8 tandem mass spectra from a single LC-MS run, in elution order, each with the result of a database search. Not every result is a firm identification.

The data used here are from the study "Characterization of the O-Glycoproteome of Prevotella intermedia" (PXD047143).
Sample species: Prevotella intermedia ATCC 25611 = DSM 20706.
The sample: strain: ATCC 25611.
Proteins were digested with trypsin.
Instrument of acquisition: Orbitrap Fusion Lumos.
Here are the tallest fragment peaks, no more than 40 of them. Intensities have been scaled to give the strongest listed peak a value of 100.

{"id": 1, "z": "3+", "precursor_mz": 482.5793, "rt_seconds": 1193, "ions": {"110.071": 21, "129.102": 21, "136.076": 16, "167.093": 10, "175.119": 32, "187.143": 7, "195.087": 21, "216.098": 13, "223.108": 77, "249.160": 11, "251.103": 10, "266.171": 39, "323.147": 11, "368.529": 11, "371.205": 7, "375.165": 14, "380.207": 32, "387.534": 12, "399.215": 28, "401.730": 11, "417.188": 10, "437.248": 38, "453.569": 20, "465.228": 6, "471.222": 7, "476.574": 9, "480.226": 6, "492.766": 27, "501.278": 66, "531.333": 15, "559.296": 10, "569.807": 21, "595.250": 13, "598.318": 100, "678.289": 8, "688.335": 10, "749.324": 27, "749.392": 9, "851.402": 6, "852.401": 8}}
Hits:
* SYGHQAGVDTVRR, 0.99
Mods: none; Mass error: -0.7 ppm; Matched intensity: 74%; Neutral mass: 1444.716 Da; Order not fixed by the main ion series: G7-D9, T10-R12
Assigned peaks:
175.119 → y(1)
531.333 → y(4)
266.171 → y(4) 2+
401.730 → y(7) 2+
437.248 → y(8) 2+
501.278 → y(9) 2+
569.807 → y(10) 2+
380.207 → y(10) 3+
598.318 → y(11) 2+
399.215 → y(11) 3+
453.569 → y(12) 3+
251.103 → b(2)
492.766 → y(9)-NH3 2+
223.108 → a(2)
476.574 → parent-H2O 3+
167.093 → int(GH-CO)
195.087 → int(GH)
323.147 → int(GHQ)
110.071 → imm(H)
136.076 → imm(Y)

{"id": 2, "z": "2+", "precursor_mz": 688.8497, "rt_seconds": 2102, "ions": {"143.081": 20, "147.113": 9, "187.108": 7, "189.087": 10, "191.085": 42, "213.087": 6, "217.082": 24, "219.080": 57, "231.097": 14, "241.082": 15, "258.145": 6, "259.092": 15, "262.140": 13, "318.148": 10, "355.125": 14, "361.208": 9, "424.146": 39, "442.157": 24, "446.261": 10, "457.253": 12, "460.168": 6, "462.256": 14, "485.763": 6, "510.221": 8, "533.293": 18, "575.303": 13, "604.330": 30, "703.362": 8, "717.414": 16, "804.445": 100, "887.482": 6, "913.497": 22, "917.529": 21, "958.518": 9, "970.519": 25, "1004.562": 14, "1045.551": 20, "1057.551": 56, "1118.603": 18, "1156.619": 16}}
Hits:
* EENSISLAATVDK, 0.99
Mods: none; Mass error: +1.3 ppm; Matched intensity: 47%; Neutral mass: 1375.685 Da; Order not fixed by the main ion series: none
Assigned peaks:
147.113 → y(1)
262.140 → y(2)
361.208 → y(3)
462.256 → y(4)
533.293 → y(5)
604.330 → y(6)
717.414 → y(7)
804.445 → y(8)
917.529 → y(9)
1004.562 → y(10)
1118.603 → y(11)
259.092 → b(2)
460.168 → b(4)
241.082 → b(2)-H2O
355.125 → b(3)-H2O
442.157 → b(4)-H2O
231.097 → a(2)
143.081 → int(AA)

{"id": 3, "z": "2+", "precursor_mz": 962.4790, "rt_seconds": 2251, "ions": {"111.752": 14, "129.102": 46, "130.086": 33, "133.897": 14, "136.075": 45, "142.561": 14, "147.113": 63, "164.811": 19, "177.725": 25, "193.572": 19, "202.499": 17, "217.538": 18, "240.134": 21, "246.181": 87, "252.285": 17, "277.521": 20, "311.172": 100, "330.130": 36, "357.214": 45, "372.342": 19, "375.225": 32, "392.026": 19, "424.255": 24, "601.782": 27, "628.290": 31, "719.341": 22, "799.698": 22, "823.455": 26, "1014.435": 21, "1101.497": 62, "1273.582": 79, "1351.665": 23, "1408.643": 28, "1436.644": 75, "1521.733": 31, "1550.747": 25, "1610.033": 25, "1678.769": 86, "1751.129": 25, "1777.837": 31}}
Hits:
* AEELC[Carbamidomethyl]NRLDTAYIEVK, 0.99
Mods: carbamidomethylation on C5; Mass error: +1.4 ppm; Matched intensity: 60%; Neutral mass: 1922.943 Da; Order not fixed by the main ion series: A1-E3, L4-D9
Assigned peaks:
147.113 → y(1)
246.181 → y(2)
375.225 → y(3)
823.455 → y(7)
330.130 → b(3)
1101.497 → b(9)
601.782 → b(10) 2+
1273.582 → b(11)
1436.644 → b(12)
1678.769 → b(14)
1777.837 → b(15)
129.102 → y(1)-H2O
130.086 → y(1)-NH3
357.214 → y(3)-H2O
628.290 → b(11)-H2O 2+
1408.643 → a(12)
136.075 → imm(Y)

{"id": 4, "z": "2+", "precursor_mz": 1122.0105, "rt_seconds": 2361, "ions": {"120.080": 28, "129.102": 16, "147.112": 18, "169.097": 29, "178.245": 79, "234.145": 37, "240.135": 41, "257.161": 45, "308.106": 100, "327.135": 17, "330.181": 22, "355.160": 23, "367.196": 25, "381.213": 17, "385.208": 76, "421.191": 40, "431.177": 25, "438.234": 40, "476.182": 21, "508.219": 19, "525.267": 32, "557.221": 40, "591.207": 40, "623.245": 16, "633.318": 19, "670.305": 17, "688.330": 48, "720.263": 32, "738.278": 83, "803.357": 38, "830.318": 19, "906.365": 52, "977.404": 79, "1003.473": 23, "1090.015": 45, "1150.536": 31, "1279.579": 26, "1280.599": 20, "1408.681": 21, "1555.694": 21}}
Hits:
* TTM[Oxidation]GSNVEKEFSIDYSGFSK, 0.99
Mods: oxidation on M3; Mass error: -1.6 ppm; Matched intensity: 34%; Neutral mass: 2242.006 Da; Order not fixed by the main ion series: T1-K9, S12-I13
Assigned peaks:
147.112 → y(1)
234.145 → y(2)
381.213 → y(3)
438.234 → y(4)
525.267 → y(5)
688.330 → y(6)
803.357 → y(7)
1003.473 → y(9)
1150.536 → y(10)
1279.579 → y(11)
1555.694 → b(14)
129.102 → y(1)-H2O
476.182 → b(5)-H2O
591.207 → b(6)-NH3
1090.015 → parent-CH4SO 2+
120.080 → imm(F)

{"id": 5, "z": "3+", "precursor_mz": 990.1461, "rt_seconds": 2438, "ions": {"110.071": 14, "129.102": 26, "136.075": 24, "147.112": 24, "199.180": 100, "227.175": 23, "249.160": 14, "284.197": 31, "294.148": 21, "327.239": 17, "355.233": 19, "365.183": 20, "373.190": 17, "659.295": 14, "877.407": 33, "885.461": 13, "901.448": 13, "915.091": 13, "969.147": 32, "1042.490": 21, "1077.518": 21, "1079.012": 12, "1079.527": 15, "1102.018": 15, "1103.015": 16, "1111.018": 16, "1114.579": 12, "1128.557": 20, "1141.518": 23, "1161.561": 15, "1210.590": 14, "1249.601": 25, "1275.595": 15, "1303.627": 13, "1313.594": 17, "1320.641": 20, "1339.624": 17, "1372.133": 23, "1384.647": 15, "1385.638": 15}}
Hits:
* LIGAMYVHTADKFHATASLFAENDAM[Oxidation]K, 0.90
Mods: oxidation on M26; Mass error: -3.2 ppm; Matched intensity: 69%; Neutral mass: 2967.416 Da; Order not fixed by the main ion series: M5-V7, T9-H14, T16-A17, S18-D24
Assigned peaks:
147.112 → y(1)
294.148 → y(2)
365.183 → y(3)
1141.518 → y(10)
1313.594 → y(12)
1384.647 → y(13)
1042.490 → y(19) 2+
1111.018 → y(20) 2+
227.175 → b(2)
284.197 → b(3)
355.233 → b(4)
885.461 → b(8)
129.102 → y(1)-H2O
659.295 → y(6)-CH4SO
877.407 → y(8)-CH4SO
1077.518 → y(10)-CH4SO
1249.601 → y(12)-CH4SO
1320.641 → y(13)-CH4SO
1102.018 → y(20)-H2O 2+
199.180 → a(2)
327.239 → a(4)
373.190 → int(IGAM)
110.071 → imm(H)
136.075 → imm(Y)

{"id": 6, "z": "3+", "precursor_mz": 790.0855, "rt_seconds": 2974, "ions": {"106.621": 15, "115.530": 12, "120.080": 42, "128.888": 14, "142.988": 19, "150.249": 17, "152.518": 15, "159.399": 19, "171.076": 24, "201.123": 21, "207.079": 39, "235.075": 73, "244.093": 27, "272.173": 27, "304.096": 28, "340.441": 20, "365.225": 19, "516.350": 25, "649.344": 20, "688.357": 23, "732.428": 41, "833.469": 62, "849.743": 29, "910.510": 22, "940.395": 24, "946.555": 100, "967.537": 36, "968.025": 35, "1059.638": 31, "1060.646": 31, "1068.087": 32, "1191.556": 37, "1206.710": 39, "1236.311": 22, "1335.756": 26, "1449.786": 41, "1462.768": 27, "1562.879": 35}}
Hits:
* M[Oxidation]SSLNSGIINEFLLTSELQKK, 0.99
Mods: oxidation on M1; Mass error: -0.4 ppm; Matched intensity: 64%; Neutral mass: 2367.235 Da; Order not fixed by the main ion series: M1-S2, S3-L4, S6-I8, S16-E17, L18-K21
Assigned peaks:
516.350 → y(4)
732.428 → y(6)
833.469 → y(7)
946.555 → y(8)
1059.638 → y(9)
1206.710 → y(10)
1335.756 → y(11)
1449.786 → y(12)
1562.879 → y(13)
910.510 → y(16) 2+
967.537 → y(17) 2+
235.075 → b(2)
171.076 → b(2)-CH4SO
304.096 → b(3)-H2O
207.079 → a(2)
201.123 → int(SL)
244.093 → int(NE)
120.080 → imm(F)
1060.646 → y(9) isotope

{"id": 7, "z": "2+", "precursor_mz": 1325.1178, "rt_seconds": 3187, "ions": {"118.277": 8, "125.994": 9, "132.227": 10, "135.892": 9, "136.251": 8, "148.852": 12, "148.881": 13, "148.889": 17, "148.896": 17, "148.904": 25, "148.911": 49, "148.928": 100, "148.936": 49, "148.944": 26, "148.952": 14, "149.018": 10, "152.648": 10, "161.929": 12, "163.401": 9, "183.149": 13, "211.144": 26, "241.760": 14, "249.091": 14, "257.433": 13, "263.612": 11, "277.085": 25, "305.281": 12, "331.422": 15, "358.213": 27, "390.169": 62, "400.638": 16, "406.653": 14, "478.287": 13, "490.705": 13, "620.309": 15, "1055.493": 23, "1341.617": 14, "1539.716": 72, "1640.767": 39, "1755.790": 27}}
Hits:
* M[Oxidation]EIPLFFDTPTANTGFNEYAAQR, 0.90
Mods: oxidation on M1; Mass error: -0.2 ppm; Matched intensity: 36%; Neutral mass: 2648.221 Da; Order not fixed by the main ion series: M1-E2, P4-F7, P10-T11, A12-T14, G15-R23
Assigned peaks:
1055.493 → y(9)
1341.617 → y(12)
1539.716 → y(14)
1640.767 → y(15)
1755.790 → y(16)
277.085 → b(2)
390.169 → b(3)
249.091 → a(2)
358.213 → int(PLF)
620.309 → int(PLFFD)

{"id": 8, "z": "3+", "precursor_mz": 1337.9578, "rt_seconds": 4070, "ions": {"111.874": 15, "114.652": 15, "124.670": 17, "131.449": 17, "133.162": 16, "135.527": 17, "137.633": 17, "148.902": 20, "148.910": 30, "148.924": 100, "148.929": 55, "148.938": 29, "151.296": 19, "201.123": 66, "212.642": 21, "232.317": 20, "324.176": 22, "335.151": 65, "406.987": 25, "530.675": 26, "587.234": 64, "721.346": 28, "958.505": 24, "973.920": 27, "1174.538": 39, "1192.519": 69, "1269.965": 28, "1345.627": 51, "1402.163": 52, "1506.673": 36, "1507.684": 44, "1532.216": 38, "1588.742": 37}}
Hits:
* DITGDTSFLEMLDILNEQLIEDGKEPFVFDHDC[Carbamidomethyl]R, 0.60
Neutral mass: 4010.852 Da
Assigned peaks:
335.151 → y(2)
587.234 → y(4)
1192.519 → y(9)
1506.673 → y(12)
1174.538 → y(19) 2+
1402.163 → b(25)-NH3 2+
201.123 → a(2)
1507.684 → y(12) isotope